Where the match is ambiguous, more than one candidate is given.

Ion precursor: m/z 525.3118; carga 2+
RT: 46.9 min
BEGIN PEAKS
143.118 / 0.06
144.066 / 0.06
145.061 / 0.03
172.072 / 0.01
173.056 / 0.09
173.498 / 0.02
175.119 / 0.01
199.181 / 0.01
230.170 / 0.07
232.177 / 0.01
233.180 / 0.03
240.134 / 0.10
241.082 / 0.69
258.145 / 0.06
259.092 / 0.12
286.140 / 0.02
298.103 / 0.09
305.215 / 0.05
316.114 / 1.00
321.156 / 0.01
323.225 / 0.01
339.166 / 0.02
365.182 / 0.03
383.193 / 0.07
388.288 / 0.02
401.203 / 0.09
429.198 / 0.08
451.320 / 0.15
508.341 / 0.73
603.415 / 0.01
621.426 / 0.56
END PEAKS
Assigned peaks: 451.320 (y1+); 508.341 (y2+); 621.426 (y3+); 144.066 (b1+); 259.092 (b2+); 316.114 (b3+); 429.198 (b4+); 603.415 (y3-H2O+); 241.082 (b2-H2O+); 298.103 (b3-H2O+); 401.203 (a4+); 145.061 (int(DG-CO)); 173.056 (int(DG)); 286.140 (int(DGI)); 305.215 (whole tag)
Interpretation: (+42.01)-TDGILGK(+304.21) (about even, 50%); (+42.01)-TDGIIGK(+304.21) (about even, 50%)
Observed mass: 1048.609 Da

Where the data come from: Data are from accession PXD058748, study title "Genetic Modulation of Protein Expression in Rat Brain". Sample source (organism): Rattus norvegicus. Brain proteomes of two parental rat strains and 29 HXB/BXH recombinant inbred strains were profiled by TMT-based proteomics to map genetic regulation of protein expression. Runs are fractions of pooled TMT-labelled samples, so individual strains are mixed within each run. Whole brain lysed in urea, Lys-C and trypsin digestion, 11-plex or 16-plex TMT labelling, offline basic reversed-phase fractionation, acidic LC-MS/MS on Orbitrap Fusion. Sample conditions: material: whole brain. The sample was digested using trypsin. Spectra were acquired by HCD fragmentation; the instrument was Orbitrap Fusion.